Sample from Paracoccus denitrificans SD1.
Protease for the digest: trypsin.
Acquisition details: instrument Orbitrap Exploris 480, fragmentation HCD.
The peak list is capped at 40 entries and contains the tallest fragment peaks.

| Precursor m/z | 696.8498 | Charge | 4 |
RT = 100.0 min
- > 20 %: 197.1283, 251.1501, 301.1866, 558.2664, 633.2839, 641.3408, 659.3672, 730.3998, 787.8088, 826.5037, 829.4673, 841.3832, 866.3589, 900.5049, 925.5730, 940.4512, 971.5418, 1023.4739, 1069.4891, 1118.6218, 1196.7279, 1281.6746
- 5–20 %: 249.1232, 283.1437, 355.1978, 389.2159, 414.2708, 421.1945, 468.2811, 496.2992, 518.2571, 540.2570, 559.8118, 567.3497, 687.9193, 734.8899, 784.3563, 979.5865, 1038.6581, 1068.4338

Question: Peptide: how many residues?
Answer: Length: 25 residues.

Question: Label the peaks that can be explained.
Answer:
| m/z | ion |
|---|---|
| 249.1232 | int. FT |
| 251.1501 | b2 |
| 389.2159 | int. FAAV |
| 421.1945 | b8++ |
| 496.2992 | y4 |
| 540.2570 | b5-H2O |
| 558.2664 | b5 |
| 559.8118 | y10++ |
| 641.3408 | y11++ |
| 659.3672 | y5 |
| 730.3998 | y6 |
| 784.3563 | b7 |
| 829.4673 | y7 |
| 841.3832 | b8 |
| 900.5049 | y8 |
| 940.4512 | b9 |
| 971.5418 | y9 |
| 1069.4891 | b10 |
| 1281.6746 | y11 |

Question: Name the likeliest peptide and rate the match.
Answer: IHYGSPEGVEFTSVYFAAVAYHAIR
Confidence: 0.99
Other contenders: none

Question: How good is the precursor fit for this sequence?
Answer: By calculation the m/z is 696.8500, which means an error of -0.2 ppm.

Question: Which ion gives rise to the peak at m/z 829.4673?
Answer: Peak at m/z 829.4673, assigned y7: the last 7 residues (VAYHAIR), charge 1+.